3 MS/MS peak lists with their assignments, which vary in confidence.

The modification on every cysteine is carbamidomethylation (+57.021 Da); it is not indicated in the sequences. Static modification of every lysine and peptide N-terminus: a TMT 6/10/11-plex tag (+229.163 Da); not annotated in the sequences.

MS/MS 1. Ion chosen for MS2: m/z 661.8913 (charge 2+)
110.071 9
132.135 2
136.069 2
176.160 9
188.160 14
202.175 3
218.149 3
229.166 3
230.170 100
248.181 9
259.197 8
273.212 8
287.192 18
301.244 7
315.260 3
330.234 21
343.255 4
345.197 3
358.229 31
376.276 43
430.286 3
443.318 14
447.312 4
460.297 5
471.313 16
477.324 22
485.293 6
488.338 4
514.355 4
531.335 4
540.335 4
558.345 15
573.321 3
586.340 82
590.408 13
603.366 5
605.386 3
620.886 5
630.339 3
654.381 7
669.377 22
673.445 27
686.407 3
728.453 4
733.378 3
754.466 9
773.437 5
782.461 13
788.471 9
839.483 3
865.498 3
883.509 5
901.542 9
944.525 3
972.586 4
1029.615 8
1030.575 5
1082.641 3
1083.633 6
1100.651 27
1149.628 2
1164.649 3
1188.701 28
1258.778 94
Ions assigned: 376.276 is y_1, 477.324 is y_2, 590.408 is y_3, 287.192 is b_1, 358.229 is b_2, 471.313 is b_3, 586.340 is b_4, 733.378 is b_5, 460.297 is y_2-NH3, 673.445 is y_4-CH4SO, 788.471 is y_5-CH4SO, 972.586 is y_7-CH4SO, 669.377 is b_5-CH4SO, 782.461 is b_6-CH4SO, 883.509 is b_7-CH4SO, 259.197 is a_1, 330.234 is a_2, 443.318 is a_3, 558.345 is a_4, 230.170 is whole tag
Best candidate: GALDM[Oxidation]LTK (0.99)
PTMs: oxidation on M5

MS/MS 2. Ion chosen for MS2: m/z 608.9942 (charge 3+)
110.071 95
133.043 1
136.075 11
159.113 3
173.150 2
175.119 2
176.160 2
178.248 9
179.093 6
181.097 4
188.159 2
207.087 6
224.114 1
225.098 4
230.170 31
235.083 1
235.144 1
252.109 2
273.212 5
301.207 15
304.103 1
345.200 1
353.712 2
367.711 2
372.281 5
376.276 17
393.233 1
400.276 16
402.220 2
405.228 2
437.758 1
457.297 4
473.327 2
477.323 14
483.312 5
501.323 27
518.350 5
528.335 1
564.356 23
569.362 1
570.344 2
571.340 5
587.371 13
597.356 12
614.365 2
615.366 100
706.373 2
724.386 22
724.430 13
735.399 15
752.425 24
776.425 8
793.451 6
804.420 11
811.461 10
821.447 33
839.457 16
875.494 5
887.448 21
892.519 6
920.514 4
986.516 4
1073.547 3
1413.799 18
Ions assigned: 376.276 is y_1, 477.323 is y_2, 564.356 is y_3, 724.386 is y_4, 887.448 is y_5, 986.516 is y_6, 1073.547 is y_7, 301.207 is b_1, 400.276 is b_2, 501.323 is b_3, 615.366 is b_4, 752.425 is b_5, 839.457 is b_6, 706.373 is y_4-H2O, 483.312 is b_3-H2O, 597.356 is b_4-H2O, 735.399 is b_5-NH3, 367.711 is b_5-H2O++, 821.447 is b_6-H2O, 920.514 is b_7-H2O, 273.212 is a_1, 372.281 is a_2, 473.327 is a_3, 587.371 is a_4, 724.430 is a_5, 811.461 is a_6, 207.087 is internal HS-H2O, 224.114 is internal NH-CO, 225.098 is internal HS, 252.109 is internal NH, 110.071 is imm(H), 133.043 is imm(C(cam)), 136.075 is imm(Y), 230.170 is whole tag
Best candidate: AVTNHSVYCSTK (0.99)
PTMs: only the fixed ones

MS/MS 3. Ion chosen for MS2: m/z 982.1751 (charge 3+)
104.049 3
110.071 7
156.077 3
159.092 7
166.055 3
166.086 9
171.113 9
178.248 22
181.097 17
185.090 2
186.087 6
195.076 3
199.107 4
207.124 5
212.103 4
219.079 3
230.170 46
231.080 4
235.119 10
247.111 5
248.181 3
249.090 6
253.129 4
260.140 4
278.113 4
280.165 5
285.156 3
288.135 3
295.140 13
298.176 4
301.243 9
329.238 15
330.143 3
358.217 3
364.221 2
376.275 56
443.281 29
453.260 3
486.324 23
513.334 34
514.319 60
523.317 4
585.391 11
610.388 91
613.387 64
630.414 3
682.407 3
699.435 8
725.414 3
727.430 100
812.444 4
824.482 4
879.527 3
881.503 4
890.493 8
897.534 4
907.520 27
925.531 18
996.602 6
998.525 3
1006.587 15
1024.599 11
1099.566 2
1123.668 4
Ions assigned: 376.275 is y_1, 513.334 is y_2, 610.388 is y_3, 725.414 is y_4, 812.444 is y_5, 998.525 is y_6, 1099.566 is y_7, 329.238 is b_1, 443.281 is b_2, 514.319 is b_3, 613.387 is b_4, 727.430 is b_5, 824.482 is b_6, 925.531 is b_7, 1024.599 is b_8, 1123.668 is b_9, 907.520 is b_7-H2O, 1006.587 is b_8-H2O, 301.243 is a_1, 486.324 is a_3, 585.391 is a_4, 699.435 is a_5, 897.534 is a_7, 996.602 is a_8, 171.113 is internal AV, 181.097 is internal PT-H2O, 186.087 is internal NA, 199.107 is internal PT, 207.124 is internal PH-CO, 212.103 is internal NP, 235.119 is internal PH, 260.140 is internal TW-CO, 280.165 is internal PTV-H2O, 285.156 is internal NAV, 288.135 is internal TW, 298.176 is internal PTV, 110.071 is imm(H), 159.092 is imm(W), 230.170 is whole tag
Best candidate: VNAVNPTVVMTSM[Oxidation]GQATWSDPHK (0.55) / VNAVNPTVVM[Oxidation]TSMGQATWSDPHK (0.40)
Too few site-determining ions to place the modification firmly.

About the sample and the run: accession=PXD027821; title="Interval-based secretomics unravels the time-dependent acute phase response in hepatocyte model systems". The sample derives from Homo sapiens. Proteins were digested with trypsin. Which instrument? Q Exactive.